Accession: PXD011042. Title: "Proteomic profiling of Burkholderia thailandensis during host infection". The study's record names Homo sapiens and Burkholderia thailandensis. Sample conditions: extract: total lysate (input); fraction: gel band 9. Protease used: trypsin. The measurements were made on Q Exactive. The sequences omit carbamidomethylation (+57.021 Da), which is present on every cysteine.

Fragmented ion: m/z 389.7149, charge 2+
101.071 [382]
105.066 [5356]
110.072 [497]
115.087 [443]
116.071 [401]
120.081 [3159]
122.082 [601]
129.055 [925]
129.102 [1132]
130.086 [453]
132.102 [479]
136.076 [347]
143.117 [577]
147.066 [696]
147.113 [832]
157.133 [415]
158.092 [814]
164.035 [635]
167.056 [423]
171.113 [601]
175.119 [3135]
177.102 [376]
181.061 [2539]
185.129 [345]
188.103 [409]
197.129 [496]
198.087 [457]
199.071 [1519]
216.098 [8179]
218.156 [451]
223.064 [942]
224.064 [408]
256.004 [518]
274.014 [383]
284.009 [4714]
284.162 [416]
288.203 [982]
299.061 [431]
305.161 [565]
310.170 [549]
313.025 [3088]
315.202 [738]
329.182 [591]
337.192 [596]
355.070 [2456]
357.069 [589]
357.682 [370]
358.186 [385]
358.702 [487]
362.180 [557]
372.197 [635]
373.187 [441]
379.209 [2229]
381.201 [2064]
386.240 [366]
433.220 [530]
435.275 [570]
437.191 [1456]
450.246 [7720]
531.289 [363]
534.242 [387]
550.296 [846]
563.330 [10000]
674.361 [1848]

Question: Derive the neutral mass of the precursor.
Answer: Evaluating 2 × (m/z − 1.00728) gives 777.415 Da.

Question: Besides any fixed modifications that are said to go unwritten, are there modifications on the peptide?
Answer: None.

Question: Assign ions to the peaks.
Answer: 175.119 is y1 | 379.209 is y3 | 450.246 is y4 | 563.330 is y5 | 216.098 is b2 | 329.182 is b3 | 158.092 is y1-NH3 | 305.161 is y2-NH3 | 362.180 is y3-NH3 | 433.220 is y4-NH3 | 674.361 is y6-NH3 | 198.087 is b2-H2O | 199.071 is b2-NH3 | 188.103 is a2 | 381.201 is prec-NH3 2+ | 157.133 is int. IA-CO | 185.129 is int. IA | 101.071 is Imm-Q | 120.081 is Imm-F

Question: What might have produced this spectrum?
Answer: SQIAGFR - fairly confident, 95%

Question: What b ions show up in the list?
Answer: b2 and b3.

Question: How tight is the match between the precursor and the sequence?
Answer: The error is +2.5 ppm relative to the theoretical m/z of 389.7139.